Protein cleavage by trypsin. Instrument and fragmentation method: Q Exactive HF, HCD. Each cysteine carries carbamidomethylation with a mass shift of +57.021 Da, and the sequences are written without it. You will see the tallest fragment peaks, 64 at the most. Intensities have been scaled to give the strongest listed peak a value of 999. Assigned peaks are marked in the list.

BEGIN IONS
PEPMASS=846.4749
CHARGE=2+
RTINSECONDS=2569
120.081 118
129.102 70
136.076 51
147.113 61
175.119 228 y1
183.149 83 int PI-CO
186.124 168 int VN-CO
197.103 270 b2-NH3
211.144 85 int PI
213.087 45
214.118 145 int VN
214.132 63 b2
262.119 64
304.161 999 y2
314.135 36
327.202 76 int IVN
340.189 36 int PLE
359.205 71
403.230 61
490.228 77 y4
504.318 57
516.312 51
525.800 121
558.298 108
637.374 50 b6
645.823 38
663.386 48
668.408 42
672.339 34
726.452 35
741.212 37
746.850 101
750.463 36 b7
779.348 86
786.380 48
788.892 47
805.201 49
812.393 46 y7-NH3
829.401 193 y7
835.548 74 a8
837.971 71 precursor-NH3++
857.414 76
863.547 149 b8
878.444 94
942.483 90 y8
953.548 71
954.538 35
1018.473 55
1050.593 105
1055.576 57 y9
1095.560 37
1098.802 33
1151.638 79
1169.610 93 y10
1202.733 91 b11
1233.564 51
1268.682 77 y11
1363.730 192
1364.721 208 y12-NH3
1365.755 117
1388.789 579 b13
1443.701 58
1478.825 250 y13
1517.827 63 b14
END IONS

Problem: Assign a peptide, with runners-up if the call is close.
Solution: {"GRPIVNLLPLEAN[Deamidated]ER": "99%"}